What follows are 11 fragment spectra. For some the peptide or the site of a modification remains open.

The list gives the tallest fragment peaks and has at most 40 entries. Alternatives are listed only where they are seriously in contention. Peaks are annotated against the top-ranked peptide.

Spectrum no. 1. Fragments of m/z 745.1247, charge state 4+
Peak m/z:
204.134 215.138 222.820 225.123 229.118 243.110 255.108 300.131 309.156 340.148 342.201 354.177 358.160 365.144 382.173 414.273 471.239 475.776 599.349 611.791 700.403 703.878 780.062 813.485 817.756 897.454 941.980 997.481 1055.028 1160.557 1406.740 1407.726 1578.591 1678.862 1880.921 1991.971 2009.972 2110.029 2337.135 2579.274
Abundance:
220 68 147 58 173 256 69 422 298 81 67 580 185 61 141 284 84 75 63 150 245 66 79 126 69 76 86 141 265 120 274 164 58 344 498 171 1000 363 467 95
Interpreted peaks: 204.134: y2; 414.273: y4; 599.349: y6; 700.403: y7; 813.485: y8; 475.776: y9^2; 1406.740: y13; 703.878: y13^2; 1678.862: y16; 897.454: y17^2; 1880.921: y18; 2009.972: y19; 1055.028: y20^2; 2337.135: y22; 2579.274: y24; 243.110: b2; 300.131: b3; 1991.971: y19-H2O; 1160.557: y22-NH3^2; 382.173: b4-NH3; 215.138: int LT; 229.118: int VE; 340.148: int ELD-H2O; 342.201: int VEL; 358.160: int ELD
Suggested sequence: [Carbamidomethyl]-ANGVELDLVESDGSKPTEEHLTANPLGK 65%

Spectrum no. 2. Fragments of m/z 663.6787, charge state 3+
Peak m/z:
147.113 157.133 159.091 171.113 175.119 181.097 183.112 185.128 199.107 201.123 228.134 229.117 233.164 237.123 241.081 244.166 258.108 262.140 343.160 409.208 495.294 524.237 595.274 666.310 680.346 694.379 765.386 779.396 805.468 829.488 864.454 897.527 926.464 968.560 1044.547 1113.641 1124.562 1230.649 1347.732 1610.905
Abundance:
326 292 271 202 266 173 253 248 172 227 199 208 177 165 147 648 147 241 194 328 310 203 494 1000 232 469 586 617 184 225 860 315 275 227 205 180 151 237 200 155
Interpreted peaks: 147.113: y1; 262.140: y2; 409.208: y3; 524.237: y4; 595.274: y5; 666.310: y6; 779.396: y7; 926.464: y8; 1124.562: y10; 185.128: b2; 765.386: b8; 864.454: b9; 1044.547: b11-H2O; 157.133: a2; 244.166: a3; 171.113: int LG; 181.097: int PT-H2O; 183.112: int SL-H2O; 199.107: int PT; 201.123: int SL; 229.117: int EV; 258.108: int AAD
Suggested sequence: LASLGHGEVPTFLAADFDK selected as M+1 99%

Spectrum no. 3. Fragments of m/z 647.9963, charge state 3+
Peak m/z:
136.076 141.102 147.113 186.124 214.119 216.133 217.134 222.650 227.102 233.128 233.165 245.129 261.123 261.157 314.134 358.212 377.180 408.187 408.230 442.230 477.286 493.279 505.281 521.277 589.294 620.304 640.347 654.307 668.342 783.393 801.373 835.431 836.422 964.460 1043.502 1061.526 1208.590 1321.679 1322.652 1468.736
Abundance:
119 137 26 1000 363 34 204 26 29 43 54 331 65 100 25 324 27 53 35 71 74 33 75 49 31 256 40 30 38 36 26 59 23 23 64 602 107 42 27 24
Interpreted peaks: 147.113: y1; 261.157: y2; 408.230: y3; 620.304: y5; 835.431: y7; 964.460: y8; 1061.526: y9; 1208.590: y10; 1321.679: y11; 1468.736: y12; 783.393: y13^2; 214.119: b2; 377.180: b3; 1322.652: b11; 1043.502: y9-H2O; 186.124: a2; 216.133: int SK; 217.134: int PF-CO; 227.102: int PE; 233.128: int YP-CO; 245.129: int PF; 261.123: int YP; 314.134: int PES; 358.212: int PFL; 442.230: int PESK; 505.281: int PFLF; 521.277: int YPFL; 654.307: int PESKPD; 136.076: imm(Y)
Suggested sequence: [Carbamidomethyl]-GVYPFLFPESKPDFNK 70%

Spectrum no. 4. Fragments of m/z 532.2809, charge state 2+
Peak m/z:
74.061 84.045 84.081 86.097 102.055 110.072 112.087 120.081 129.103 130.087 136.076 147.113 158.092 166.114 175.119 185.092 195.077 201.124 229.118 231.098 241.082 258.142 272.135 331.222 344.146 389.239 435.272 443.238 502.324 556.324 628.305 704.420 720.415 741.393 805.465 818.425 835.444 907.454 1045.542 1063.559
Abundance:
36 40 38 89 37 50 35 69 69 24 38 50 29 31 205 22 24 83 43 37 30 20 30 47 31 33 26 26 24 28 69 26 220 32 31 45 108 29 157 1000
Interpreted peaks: 147.113: y1; 389.239: y3; 502.324: y4; 704.420: y6; 805.465: y7; 129.103: y1-H2O; 130.087: y1-NH3; 258.142: y2-H2O; 241.082: b2-H2O; 102.055: a1; 231.098: a2; 1063.559: precursor; 74.061: imm(T); 84.045: imm(E-H2O); 84.081: imm(K-NH3); 86.097: imm(L/I)
Suggested sequence: EETTTLLEK 90%

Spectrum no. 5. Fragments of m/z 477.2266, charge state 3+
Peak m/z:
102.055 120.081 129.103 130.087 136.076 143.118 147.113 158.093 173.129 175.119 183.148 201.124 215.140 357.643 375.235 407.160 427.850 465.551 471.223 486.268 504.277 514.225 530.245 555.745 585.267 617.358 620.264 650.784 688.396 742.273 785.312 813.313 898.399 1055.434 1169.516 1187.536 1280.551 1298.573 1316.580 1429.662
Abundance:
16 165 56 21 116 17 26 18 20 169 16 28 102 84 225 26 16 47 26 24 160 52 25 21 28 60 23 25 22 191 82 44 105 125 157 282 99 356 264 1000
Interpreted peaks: 175.119: y1; 375.235: y3; 504.277: y4; 617.358: y5; 688.396: y6; 530.245: y9^2; 1187.536: y10; 1316.580: y11; 742.273: b6; 813.313: b7; 1055.434: b9; 158.093: y1-NH3; 486.268: y4-H2O; 1169.516: y10-H2O; 585.267: y10-H2O^2; 1298.573: y11-H2O; 215.140: a2; 785.312: a7; 471.223: precursor-H2O^3; 1429.662: precursor; 173.129: int SI-CO; 201.124: int SI; 102.055: imm(E); 120.081: imm(F)
Suggested sequence: LEQFGEALESIR and a calcium ion in place of two protons (+37.947 Da), position not fixed by the fragments 90%

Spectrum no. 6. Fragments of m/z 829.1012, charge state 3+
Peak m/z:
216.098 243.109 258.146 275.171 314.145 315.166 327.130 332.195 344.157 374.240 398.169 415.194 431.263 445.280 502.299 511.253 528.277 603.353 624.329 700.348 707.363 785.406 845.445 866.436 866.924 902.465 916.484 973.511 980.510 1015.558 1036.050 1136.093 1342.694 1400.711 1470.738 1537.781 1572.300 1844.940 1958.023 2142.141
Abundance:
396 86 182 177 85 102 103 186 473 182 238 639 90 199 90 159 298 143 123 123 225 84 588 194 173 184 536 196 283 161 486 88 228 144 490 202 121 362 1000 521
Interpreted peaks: 275.171: y2; 374.240: y3; 445.280: y4; 603.353: y6; 845.445: y9; 916.484: y10; 1015.558: y11; 1400.711: y15; 1537.781: y16; 866.436: y18^2; 1844.940: y19; 1958.023: y20; 1036.050: y21^2; 2142.141: y22; 216.098: b2; 344.157: b3; 415.194: b4; 528.277: b5; 700.348: b13^2; 1470.738: b14; 785.406: b15^2; 258.146: y2-NH3; 327.130: b3-NH3; 398.169: b4-NH3; 511.253: b5-NH3; 624.329: b6-NH3; 243.109: int NQ; 314.145: int NQA
Suggested sequence: TNQAILIGHHGE[Carbamidomethyl]AAVAGNASAAVQK 60%; or TNQAILIGHH[Carbamidomethyl]GEAAVAGNASAAVQK 10%
These differ only in where the modification sits.

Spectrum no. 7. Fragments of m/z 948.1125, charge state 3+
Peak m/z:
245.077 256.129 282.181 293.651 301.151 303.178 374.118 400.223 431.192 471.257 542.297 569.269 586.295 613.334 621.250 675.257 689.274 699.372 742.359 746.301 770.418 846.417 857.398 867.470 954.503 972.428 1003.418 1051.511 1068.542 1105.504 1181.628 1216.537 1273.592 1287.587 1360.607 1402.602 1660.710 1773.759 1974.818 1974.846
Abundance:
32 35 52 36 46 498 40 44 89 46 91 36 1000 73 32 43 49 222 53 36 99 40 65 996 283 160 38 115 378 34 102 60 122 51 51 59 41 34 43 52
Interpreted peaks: 303.178: y2; 586.295: y5; 293.651: y5^2; 699.372: y6; 770.418: y7; 867.470: y8; 954.503: y9; 1068.542: y10; 1181.628: y11; 301.151: b3; 400.223: b4; 471.257: b5; 542.297: b6; 613.334: b7; 857.398: b9; 972.428: b10; 1216.537: b12; 1287.587: b13; 1402.602: b14; 1660.710: b16; 1974.846: b19; 569.269: y5-NH3; 1051.511: y10-NH3; 245.077: int ED; 256.129: int SPA; 282.181: int PAL; 374.118: int DEE; 431.192: int DPFA; 689.274: int PFADEE
Suggested sequence: GKDVAAAEDDPFADEELNSPALPADQR selected as M+1 99%

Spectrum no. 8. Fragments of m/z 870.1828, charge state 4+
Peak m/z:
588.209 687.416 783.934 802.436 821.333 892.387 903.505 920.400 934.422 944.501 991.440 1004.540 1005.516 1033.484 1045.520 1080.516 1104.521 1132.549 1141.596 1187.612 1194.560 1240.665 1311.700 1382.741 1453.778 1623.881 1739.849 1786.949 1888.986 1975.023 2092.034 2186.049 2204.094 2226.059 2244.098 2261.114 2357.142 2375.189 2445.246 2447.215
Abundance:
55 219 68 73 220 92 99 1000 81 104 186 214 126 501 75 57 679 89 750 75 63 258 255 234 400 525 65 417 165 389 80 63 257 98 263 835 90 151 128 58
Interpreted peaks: 687.416: y6; 802.436: y7; 1004.540: y9; 1141.596: y10; 1240.665: y11; 1311.700: y12; 1382.741: y13; 1453.778: y14; 783.934: y15^2; 1623.881: y16; 1786.949: y17; 944.501: y18^2; 1975.023: y19; 1045.520: y20^2; 2204.094: y21; 2261.114: y22; 1187.612: y23^2; 2445.246: y24; 821.333: b6; 920.400: b7; 1033.484: b8; 1104.521: b9; 2244.098: y22-NH3
Suggested sequence: [Carbamidomethyl]-FKDEDEVIALGNDSTYGLAAAVHTTDLNTAIR 20%; or FK[Carbamidomethyl]DEDEVIALGNDSTYGLAAAVHTTDLNTAIR 15%; or FKDE[Carbamidomethyl]DEVIALGNDSTYGLAAAVHTTDLNTAIR 10%; or FKDEDE[Carbamidomethyl]VIALGNDSTYGLAAAVHTTDLNTAIR 10%
These differ only in where the modification sits.

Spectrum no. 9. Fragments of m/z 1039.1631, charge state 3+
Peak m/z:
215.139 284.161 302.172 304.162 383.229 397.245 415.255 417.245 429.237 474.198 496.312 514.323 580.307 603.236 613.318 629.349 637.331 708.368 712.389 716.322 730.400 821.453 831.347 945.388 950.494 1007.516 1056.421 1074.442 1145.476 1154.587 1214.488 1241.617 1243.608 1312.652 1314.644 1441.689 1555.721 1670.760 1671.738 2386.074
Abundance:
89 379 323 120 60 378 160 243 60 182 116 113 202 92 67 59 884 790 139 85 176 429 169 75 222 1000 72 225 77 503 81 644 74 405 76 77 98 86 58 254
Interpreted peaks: 304.162: y2; 417.245: y3; 580.307: y4; 637.331: y5; 708.368: y6; 821.453: y7; 950.494: y8; 1007.516: y9; 1154.587: y10; 1241.617: y11; 1312.652: y12; 1441.689: y13; 1555.721: y14; 1670.760: y15; 2386.074: y22; 302.172: b3; 415.255: b4; 514.323: b5; 629.349: b6; 730.400: b7; 284.161: b3-H2O; 397.245: b4-H2O; 496.312: b5-H2O; 712.389: b7-H2O; 215.139: int LT; 429.237: int TIVD; 474.198: int PGFGD; 603.236: int PGFGDE
Suggested sequence: SLTIVDTPGFGDEIDNEASFGEIAGYLER 99%
Termini: one end was not made by the enzyme

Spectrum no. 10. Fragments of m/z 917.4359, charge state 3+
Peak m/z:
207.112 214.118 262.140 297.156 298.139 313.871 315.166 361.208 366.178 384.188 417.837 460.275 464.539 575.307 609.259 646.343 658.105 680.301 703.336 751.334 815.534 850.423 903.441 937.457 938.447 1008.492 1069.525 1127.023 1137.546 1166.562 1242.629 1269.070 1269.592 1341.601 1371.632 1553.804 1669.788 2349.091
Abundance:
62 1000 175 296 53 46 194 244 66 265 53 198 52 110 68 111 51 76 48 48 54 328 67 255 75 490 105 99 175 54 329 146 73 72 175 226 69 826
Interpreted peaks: 262.140: y2; 361.208: y3; 460.275: y4; 575.307: y5; 646.343: y6; 850.423: y8; 937.457: y9; 1008.492: y10; 1137.546: y11; 1371.632: y13; 1669.788: y16; 2349.091: y23; 1269.070: y25^2; 214.118: b2; 315.166: b3; 1166.562: y23-NH3^2; 297.156: b3-H2O; 298.139: b3-NH3; 384.188: b4-H2O; 609.259: int PN[Deamidated]GTTH
Suggested sequence: NVTSPN[Deamidated]GTTHAGLQSFEASGFADVVDK 95%

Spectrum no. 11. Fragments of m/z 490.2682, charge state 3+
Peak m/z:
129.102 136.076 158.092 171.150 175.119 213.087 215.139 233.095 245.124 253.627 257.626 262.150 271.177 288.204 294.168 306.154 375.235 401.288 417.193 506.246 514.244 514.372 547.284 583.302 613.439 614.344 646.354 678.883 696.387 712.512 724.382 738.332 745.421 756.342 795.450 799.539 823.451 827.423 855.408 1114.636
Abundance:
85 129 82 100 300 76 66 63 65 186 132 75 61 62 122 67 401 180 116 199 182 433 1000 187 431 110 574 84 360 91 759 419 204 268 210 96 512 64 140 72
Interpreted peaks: nothing assigned
Suggested sequence: no reliable match

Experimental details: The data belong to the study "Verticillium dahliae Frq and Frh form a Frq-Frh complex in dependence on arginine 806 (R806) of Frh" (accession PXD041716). The sample was prepared from Verticillium dahliae JR2. The study tests whether the clock proteins Frq and Frh of the plant pathogenic fungus Verticillium dahliae form a complex, and whether this depends on arginine 806 of Frh. GFP pull-downs from strains expressing Frh-GFP or Frh(R806H)-GFP were compared with a wild-type control carrying free GFP, in three biological replicates. Enzyme: trypsin. Note that the instrument was Q Exactive HF. Peaks come from MaxQuant's processed lists, in which most multiply charged fragments are given as 1+.